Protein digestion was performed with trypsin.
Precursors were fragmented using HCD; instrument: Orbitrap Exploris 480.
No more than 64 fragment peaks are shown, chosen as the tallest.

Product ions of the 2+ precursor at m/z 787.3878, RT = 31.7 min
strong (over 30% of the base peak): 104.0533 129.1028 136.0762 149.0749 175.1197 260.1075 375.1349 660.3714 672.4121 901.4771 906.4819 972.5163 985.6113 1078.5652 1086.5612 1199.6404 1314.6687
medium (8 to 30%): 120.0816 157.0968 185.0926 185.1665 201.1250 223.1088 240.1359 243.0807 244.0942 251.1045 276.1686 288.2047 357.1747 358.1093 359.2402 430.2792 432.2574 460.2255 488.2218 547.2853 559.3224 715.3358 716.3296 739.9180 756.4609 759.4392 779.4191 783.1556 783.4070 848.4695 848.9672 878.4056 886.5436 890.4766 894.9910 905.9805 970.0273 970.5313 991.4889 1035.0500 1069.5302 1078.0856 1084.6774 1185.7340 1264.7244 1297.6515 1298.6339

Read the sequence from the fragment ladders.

The precursor m/z of 787.3878 at charge 2+ translates to a neutral mass of 1572.761 Da.

Start at 19.018 (water plus a proton) and follow the y series from the C-terminus:
y1 175.1197: +156.1019 = R
y2 288.2047: +113.0850 = L/I
y3 359.2402: +71.0355 = A
y4 430.2792: +71.0390 = A
y5 559.3224: +129.0432 = E
y6 672.4121: +113.0897 = L/I
y8 901.4771: +229.0650 = a gap that may be D + N (this step gives no order)
y9 972.5163: +71.0392 = A
y10 1086.5612: +114.0449 = N
y11 1199.6404: +113.0792 = L/I
y12 1314.6687: +115.0283 = D
From the last y ion to the whole peptide (MH+): 259.10 = a gap that may be C + R, or M + Q (this step gives no order)

From a start of one proton (1.007), the b ions read from the N-terminal end:
b2 260.1075: +259.1002 = a gap that may be C + R, or M + Q (this step gives no order)
b3 375.1349: +115.0274 = D
b4 488.2218: +113.0869 = L/I

From these steps alone: [gap 259.1002]DLNA[gap 229.0650]LEAALR. Mass does not tell L from I, so L stands for either.

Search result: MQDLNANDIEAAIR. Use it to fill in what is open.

Gap 259.1002 -> MQ (259.099)
Gap 229.0650 -> ND (229.070)
The peptide's calculated mass is 1572.757 Da.

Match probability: 0.99
Matched peaks: immonium M 104.0533 | y1 175.1197 | b2-17 243.0807 | internal-QD 244.0942 | b2 260.1075 | y2 288.2047 | b3-17 358.1093 | y3 359.2402 | b3 375.1349 | y4 430.2792 | a4 460.2255 | b4 488.2218 | y5 559.3224 | y6 672.4121 | y8 901.4771 | y9 972.5163 | y10-17 1069.5302 | y10 1086.5612 | y11 1199.6404 | y12-17 1297.6515 | y12 1314.6687